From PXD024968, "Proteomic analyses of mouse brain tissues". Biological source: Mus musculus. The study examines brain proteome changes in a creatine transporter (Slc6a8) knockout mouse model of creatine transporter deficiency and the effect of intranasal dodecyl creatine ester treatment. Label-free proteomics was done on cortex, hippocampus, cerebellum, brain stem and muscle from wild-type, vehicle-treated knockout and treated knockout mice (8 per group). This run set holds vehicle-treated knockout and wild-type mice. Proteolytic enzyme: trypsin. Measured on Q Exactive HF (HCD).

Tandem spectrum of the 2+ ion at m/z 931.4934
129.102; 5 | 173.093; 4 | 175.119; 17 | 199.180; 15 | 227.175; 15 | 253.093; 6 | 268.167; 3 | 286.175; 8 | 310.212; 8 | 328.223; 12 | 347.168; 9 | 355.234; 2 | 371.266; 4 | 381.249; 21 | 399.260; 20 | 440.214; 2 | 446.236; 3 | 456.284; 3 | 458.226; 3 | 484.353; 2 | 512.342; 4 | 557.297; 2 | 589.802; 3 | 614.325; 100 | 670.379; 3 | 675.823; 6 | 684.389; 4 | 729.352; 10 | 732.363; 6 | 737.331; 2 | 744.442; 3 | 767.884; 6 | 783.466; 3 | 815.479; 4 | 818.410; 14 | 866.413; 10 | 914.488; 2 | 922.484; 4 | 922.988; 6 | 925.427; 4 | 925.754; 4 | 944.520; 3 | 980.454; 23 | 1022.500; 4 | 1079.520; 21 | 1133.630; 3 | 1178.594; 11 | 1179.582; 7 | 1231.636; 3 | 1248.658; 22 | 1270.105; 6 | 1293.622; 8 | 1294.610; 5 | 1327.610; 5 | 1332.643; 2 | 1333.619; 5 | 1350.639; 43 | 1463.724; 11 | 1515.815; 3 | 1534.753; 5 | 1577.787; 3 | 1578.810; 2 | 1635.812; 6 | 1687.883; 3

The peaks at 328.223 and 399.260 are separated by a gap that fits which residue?
Gap: 71.037 | Match: alanine (A) | Residue mass: 71.037

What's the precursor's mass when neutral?
Neutral mass = 2 × (m/z − 1.00728) = 1860.972 Da.

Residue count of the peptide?
Length: 18 residues.

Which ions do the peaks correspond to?
175.12 y1 +R | 347.17 y3 +GD | 446.24 y4 +V | 614.33 y6 +PA | 729.35 y7 +D | 866.41 y8 +H | 980.45 y9 +N | 1079.52 y10 +V | 1178.59 y11 +V | 589.80 y11^2+ | 1293.62 y12 +D | 1350.64 y13 +G | 675.82 y13^2+ | 1463.72 y14 +I | 732.36 y14^2+ | 1534.75 y15 +A | 767.88 y15^2+ | 1635.81 y16 +T | 818.41 y16^2+ | 227.18 b2 +LI | 328.22 b3 +T | 399.26 b4 +A | 512.34 b5 +I | 684.39 b7 +GD | 783.47 b8 +V | 1133.63 b11 +VNH | 1248.66 b12 +D | 1515.82 b15 +PAV | 1333.62 y13-NH3 | 310.21 b3-H2O | 381.25 b4-H2O | 1231.64 b12-NH3 | 199.18 a2 | 371.27 a4 | 484.35 a5 | 922.48 precursor-H2O^2+ | 173.09 int(TA) | 253.09 int(HD) | 268.17 int(PAV) | 286.18 int(ITA) | 440.21 int(PAVGD) | 922.99 precursor-H2O^2+ 13C

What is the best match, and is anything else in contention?
  LITAIGDVVNHDPAVGDR | 0.99

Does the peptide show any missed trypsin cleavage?
None were missed.